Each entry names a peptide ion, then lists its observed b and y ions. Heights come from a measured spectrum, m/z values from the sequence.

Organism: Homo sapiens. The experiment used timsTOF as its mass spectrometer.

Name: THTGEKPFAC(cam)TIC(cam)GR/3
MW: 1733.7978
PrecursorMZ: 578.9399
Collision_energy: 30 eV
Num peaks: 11
239.114 47 b2
340.162 43 b3
376.190 99 b7(2+)
505.255 100 y4
541.250 70 y9(2+)
606.303 56 y5
654.321 51 b6
748.853 60 y13(2+)
766.333 10 y6
837.371 42 y7
1081.492 52 y9

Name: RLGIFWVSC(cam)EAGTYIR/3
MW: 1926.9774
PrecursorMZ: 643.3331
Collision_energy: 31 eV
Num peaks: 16
387.227 100 b6(2+)
440.298 71 b4
451.266 34 y3
480.277 72 b8(2+)
552.314 43 y4
587.366 65 b5
609.336 71 y5
680.373 52 y6
773.446 88 b6
809.415 30 y7
872.514 58 b7
959.546 31 b8
969.446 35 y8
1056.478 62 y9
1155.546 39 y10
1248.619 37 b10

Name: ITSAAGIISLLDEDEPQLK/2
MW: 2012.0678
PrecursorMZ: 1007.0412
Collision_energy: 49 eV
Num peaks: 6
302.171 51 b3
485.308 54 y4
501.267 100 b6
614.351 67 y5
1086.531 31 y9
1199.615 32 y10

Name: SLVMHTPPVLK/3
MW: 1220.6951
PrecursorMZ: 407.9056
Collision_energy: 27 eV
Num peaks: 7
260.197 24 y2
456.318 22 y4
461.763 31 y8(2+)
553.371 100 y5
654.419 21 y6
791.477 32 y7
922.518 13 y8

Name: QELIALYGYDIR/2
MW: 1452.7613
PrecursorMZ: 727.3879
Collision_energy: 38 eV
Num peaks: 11
258.108 56 b2
288.203 47 y2
371.193 58 b3
555.314 49 b5
566.293 31 y4
623.315 71 y5
786.378 77 y6
899.462 65 y7
970.499 100 y8
1083.583 24 y9
1196.667 11 y10

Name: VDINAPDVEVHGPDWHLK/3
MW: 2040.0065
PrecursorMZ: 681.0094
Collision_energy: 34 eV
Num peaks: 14
328.187 57 b3
397.256 55 y3
495.251 50 y8(2+)
513.267 100 b5
583.335 60 y4
764.881 67 y13(2+)
795.415 22 y6
800.399 66 y14(2+)
852.436 44 y7
857.421 68 y15(2+)
953.457 66 b9
971.476 67 y17(2+)
989.495 23 y8
1217.606 50 y10

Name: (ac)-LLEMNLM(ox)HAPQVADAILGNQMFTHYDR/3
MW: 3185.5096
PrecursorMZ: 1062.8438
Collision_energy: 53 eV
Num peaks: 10
453.209 84 y3
606.267 73 y9(2+)
643.312 100 b5
691.320 26 y11(2+)
838.384 73 y6
969.425 62 y7
1097.483 21 y8
1211.526 73 y9
1268.548 23 y10
1381.632 31 y11

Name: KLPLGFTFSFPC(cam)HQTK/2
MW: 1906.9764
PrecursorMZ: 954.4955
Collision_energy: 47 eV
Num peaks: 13
376.219 66 y3
513.278 83 y4
656.413 36 b6
673.309 64 y5
757.461 23 b7
770.361 100 y6
917.430 56 y7
1004.462 66 y8
1138.630 42 b10
1151.530 53 y9
1252.578 38 y10
1399.646 24 y11
1456.668 41 y12

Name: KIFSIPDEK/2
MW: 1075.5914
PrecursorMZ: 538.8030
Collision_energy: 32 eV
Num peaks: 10
276.155 45 y2
391.182 16 y3
476.287 23 b4
488.235 100 y4
589.371 30 b5
601.319 40 y5
688.351 59 y6
801.451 19 b7
835.420 86 y7
948.504 25 y8

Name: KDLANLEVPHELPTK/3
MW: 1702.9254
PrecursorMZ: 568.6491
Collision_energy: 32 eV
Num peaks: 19
345.213 56 y3
357.213 52 b3
362.703 95 y6(2+)
411.229 44 y7(2+)
428.250 81 b4
458.297 55 y4
525.285 60 y9(2+)
542.293 45 b5
587.340 40 y5
655.377 63 b6
724.399 54 y6
779.417 59 b14(2+)
784.420 89 b7
821.452 92 y7
883.488 52 b8
920.520 46 y8
980.541 27 b9
1049.563 100 y9
1117.600 67 b10